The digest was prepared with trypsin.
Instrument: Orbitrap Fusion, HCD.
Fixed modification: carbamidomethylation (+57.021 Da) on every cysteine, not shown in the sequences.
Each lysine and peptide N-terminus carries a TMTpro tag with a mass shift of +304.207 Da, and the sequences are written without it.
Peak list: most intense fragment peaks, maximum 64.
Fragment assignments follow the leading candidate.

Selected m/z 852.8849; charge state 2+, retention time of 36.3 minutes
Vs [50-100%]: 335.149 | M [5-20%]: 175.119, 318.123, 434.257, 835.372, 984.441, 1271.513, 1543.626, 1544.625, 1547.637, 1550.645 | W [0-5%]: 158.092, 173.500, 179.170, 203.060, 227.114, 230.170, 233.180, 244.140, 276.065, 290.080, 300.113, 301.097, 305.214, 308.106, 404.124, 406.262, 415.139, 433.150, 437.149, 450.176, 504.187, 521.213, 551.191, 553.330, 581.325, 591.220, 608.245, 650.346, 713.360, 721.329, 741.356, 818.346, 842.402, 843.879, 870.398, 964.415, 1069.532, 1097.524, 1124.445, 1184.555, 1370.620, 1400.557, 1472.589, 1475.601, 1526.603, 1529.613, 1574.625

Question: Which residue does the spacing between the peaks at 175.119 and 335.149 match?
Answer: The separation is 160.030, consistent with cysteine (C) with carbamidomethylation at residue mass 160.031.

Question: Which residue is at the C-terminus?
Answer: Arginine, R.

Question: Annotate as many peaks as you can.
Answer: 158.092 y1-NH3, 175.119 y1, 276.065 DC internal, 290.080 CE internal, 305.214 whole tag, 308.106 FC internal, 318.123 y2-NH3, 335.149 y2, 404.124 CEN internal, 406.262 a1, 433.150 y3-NH3, 434.257 b1, 437.149 FCE internal, 450.176 y3, 504.187 y4-NH3, 521.213 y4, 551.191 FCEN internal, 553.330 a2, 581.325 b2, 591.220 y5-NH3, 608.245 y5, 713.360 a3, 721.329 y6, 741.356 b3, 818.346 y7-NH3, 835.372 y7, 842.402 a4, 843.879 p-H2O^2+, 870.398 b4, 964.415 y8, 984.441 b5, 1069.532 a6, 1097.524 b6, 1124.445 y9, 1184.555 b7, 1271.513 y10, 1370.620 b9

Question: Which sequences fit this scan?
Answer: EFCENLSADCR
Confidence: firm, 99%

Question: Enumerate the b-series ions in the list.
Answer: b1, b2, b3, b4, b5, b6, b7 and b9.

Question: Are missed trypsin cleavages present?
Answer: The peptide contains none.

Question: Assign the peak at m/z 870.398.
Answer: The signal at m/z 870.398 is annotated b4: the first 4 residues (EFCE), charge 1+.